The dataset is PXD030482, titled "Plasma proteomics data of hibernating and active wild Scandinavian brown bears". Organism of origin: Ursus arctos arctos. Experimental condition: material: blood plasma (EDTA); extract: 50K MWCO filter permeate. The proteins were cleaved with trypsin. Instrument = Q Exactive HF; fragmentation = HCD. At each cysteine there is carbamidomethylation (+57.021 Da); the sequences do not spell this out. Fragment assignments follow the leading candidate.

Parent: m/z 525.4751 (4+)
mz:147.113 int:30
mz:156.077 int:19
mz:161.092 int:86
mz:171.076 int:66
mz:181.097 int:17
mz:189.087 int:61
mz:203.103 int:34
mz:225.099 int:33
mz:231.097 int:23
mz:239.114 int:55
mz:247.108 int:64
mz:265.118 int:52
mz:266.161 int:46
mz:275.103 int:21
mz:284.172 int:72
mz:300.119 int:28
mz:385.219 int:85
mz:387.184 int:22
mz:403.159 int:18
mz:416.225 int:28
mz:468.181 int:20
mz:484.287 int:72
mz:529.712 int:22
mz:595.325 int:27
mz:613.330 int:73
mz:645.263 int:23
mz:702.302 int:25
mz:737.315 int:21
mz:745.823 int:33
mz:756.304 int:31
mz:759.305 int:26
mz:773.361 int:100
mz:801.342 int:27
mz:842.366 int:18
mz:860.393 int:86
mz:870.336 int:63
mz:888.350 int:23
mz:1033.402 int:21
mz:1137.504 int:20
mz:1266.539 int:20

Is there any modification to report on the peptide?
No modification to report.

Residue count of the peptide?
The peptide is 17 residues long.

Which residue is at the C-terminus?
Lysine, written K.

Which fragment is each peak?
* 147.113 = y1
* 284.172 = y2
* 385.219 = y3
* 484.287 = y4
* 613.330 = y5
* 773.361 = y6
* 387.184 = y6²⁺
* 860.393 = y7
* 1137.504 = y9
* 1266.539 = y10
* 702.302 = y11²⁺
* 745.823 = y12²⁺
* 189.087 = b2
* 266.161 = y2-H2O
* 595.325 = y5-H2O
* 801.342 = y13-NH3²⁺
* 171.076 = b2-H2O
* 300.119 = b3-H2O
* 529.712 = b9-H2O²⁺
* 161.092 = a2
* 203.103 = internal TE-CO
* 225.099 = internal SH
* 231.097 = internal TE
* 239.114 = internal TH
* 468.181 = internal SHEN

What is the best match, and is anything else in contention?
STEYQSHENYSCEVTHK
Certainty: 0.99

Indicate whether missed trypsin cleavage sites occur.
None present.

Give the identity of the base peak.
m/z 773.361 is y6: the last 6 residues (CEVTHK), charge 1+.

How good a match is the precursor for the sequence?
The mass error is +0.7 ppm, as the calculated m/z is 525.4747.

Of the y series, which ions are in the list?
y1, y2, y3, y4, y5, y6, y7, y9, y10, y11 and y12.